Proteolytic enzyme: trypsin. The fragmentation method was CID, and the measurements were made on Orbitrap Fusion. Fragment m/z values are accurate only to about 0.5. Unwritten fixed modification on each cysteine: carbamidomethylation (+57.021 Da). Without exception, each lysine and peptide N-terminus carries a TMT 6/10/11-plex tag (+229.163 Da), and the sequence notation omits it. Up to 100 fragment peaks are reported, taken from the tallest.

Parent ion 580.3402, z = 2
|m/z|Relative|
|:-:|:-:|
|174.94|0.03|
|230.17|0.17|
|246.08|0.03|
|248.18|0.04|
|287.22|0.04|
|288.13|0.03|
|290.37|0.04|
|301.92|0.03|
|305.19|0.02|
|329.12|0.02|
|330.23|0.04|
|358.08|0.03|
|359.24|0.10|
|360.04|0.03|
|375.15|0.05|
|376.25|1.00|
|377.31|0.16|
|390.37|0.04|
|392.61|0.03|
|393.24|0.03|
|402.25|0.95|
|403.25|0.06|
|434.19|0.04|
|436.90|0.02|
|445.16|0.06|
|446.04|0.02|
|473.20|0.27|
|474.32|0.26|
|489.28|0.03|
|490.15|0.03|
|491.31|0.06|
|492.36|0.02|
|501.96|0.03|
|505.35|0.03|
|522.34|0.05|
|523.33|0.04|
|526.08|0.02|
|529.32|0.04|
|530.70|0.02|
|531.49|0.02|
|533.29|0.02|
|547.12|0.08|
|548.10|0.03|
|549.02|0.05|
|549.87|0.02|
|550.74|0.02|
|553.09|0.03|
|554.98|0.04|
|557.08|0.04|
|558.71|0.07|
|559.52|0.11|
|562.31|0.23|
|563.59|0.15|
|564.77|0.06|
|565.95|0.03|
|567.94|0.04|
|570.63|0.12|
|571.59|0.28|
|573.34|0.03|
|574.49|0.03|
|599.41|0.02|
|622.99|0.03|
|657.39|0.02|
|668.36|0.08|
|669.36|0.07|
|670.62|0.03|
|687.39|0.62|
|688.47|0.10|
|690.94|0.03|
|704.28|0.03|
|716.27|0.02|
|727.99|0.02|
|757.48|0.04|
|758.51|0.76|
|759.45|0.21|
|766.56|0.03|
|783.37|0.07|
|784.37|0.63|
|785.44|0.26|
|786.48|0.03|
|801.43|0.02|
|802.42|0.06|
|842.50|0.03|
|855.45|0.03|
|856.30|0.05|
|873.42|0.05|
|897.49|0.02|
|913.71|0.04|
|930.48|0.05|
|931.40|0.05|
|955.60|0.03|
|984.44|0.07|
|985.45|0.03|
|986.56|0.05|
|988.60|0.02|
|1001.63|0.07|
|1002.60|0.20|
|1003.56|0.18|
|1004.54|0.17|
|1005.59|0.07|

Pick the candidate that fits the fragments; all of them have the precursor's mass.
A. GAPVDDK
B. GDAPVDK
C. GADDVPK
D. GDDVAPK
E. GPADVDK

It is B, GDAPVDK. Matched b and y ions: 9 for A, 12 for B, 9 for C, 9 for D and 8 for E.

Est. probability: 0.99
Peak assignments:
  287.22 b1
  359.24 y1-NH3
  376.25 y1
  377.31 y1 isotope
  402.25 b2
  403.25 b2 isotope
  445.16 a3
  473.20 b3
  491.31 y2
  492.36 y2 isotope
  571.59 precursor-H2O 2+
  573.34 y3-NH3
  687.39 y4
  688.47 y4 isotope
  758.51 y5
  759.45 y5 isotope
  784.37 b6
  785.44 b6 isotope
  855.45 y6-H2O
  873.42 y6